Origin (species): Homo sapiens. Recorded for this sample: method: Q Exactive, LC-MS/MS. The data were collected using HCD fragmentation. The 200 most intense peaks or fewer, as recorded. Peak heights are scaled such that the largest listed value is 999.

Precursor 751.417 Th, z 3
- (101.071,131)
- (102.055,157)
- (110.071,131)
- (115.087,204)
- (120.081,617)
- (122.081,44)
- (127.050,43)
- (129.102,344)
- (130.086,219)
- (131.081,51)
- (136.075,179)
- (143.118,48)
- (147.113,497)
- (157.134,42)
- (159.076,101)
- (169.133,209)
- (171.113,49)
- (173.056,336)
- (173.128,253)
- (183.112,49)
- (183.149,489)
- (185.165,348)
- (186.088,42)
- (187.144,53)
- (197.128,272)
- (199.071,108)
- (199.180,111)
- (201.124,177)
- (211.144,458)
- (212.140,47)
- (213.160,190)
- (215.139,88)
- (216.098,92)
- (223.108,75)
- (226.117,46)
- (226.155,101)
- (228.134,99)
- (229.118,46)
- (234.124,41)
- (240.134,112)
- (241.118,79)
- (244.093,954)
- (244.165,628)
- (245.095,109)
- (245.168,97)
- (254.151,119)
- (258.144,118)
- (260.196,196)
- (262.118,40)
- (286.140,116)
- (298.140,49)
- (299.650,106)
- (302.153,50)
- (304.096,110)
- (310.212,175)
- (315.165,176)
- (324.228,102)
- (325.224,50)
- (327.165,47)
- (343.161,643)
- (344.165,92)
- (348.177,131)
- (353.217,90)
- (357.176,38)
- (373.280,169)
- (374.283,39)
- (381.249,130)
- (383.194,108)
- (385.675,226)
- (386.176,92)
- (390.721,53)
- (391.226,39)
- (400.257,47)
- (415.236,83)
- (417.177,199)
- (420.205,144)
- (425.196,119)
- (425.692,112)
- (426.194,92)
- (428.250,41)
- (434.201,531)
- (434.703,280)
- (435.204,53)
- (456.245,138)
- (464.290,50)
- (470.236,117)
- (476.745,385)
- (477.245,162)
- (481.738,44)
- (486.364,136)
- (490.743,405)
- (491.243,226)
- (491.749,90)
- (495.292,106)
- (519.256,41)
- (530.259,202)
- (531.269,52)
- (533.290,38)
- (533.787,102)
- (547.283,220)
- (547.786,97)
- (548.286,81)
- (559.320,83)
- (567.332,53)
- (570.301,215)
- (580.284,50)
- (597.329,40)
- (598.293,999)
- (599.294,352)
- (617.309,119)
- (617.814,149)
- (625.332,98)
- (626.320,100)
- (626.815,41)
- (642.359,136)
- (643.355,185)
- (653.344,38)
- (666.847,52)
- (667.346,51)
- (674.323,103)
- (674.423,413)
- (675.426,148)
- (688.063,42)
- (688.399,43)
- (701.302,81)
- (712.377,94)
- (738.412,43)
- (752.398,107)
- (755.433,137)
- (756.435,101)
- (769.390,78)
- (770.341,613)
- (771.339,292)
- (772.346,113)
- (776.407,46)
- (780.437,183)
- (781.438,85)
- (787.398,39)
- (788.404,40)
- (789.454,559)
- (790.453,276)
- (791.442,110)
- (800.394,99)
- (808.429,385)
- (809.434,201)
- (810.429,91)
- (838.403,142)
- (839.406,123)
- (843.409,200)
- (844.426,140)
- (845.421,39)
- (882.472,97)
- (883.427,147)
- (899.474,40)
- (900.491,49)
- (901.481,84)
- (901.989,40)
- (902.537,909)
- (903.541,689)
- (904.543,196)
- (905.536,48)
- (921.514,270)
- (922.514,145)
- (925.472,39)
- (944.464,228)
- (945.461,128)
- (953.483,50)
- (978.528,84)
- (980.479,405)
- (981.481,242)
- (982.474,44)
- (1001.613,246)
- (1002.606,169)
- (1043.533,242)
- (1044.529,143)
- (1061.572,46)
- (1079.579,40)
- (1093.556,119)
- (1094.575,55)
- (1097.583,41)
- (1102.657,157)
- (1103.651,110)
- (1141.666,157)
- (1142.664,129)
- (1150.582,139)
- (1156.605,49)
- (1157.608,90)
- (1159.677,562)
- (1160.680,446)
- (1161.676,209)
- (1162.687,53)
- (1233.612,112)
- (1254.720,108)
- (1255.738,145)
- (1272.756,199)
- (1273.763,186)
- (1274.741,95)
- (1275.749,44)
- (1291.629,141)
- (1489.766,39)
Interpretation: GDPRESQPLLGTVIDGMLLLK [0.99]
Modified residues: none | Molecular formula: C99H170N26O31S | Calculated mass: 2251.2246 Da | Backbone bonds with an ion: 14 of 20 | Protein match: Liver carboxylesterase 1 (CES1, P23141) | Location: 310-330
Interpreted peaks:
imm Q	101.071
imm E	102.055
y1-H2O+	129.102
y1-NH3+	130.086
y1+	147.113
b2+	173.056
y3++	187.144
internal-GTV-H2O	240.134
internal-GTV	258.144
y2+	260.196
internal-IDG	286.140
internal-GML	302.153
internal-DGM	304.096
internal-PLL	324.228
y3+	373.280
y3+ isotope	374.283
internal-PLLG	381.249
b7++	385.675
b7++ isotope	386.176
internal-GMLL	415.236
internal-IDGM	417.177
b8-H2O++	425.196
b8-NH3++	425.692
b8-NH3++ isotope	426.194
b8++	434.201
b8++ isotope	434.703
b8++ 2nd isotope	435.204
internal-PRES	470.236
b9-H2O++	481.738
y4+	486.364
b9++	490.743
b9++ isotope	491.243
b10++	547.283
b10++ isotope	547.786
b10++ 2nd isotope	548.286
internal-PRESQ	598.293
internal-PRESQ isotope	599.294
b12-H2O++	617.309
b12-H2O++ isotope	617.814
b12++	626.320
b13-H2O++	666.847
b13-H2O++ isotope	667.346
y6+	674.423
y6+ isotope	675.426
b7+	770.341
b7+ isotope	771.339
b7+ 2nd isotope	772.346
y7+	789.454
y7+ isotope	790.453
y8+	902.537
y8+ isotope	903.541
y8+ 2nd isotope	904.543
b9+	980.479
b9+ isotope	981.481
y9+	1001.613
b10+	1093.556
y10+	1102.657
y10+ isotope	1103.651
y11-H2O+	1141.666
y11-H2O+ isotope	1142.664
b11+	1150.582
y11+	1159.677
y11+ isotope	1160.680
y11+ 2nd isotope	1161.676
y11+ 3rd isotope	1162.687
b12-H2O+	1233.612
y12-NH3+	1255.738
y12+	1272.756
y12+ isotope	1273.763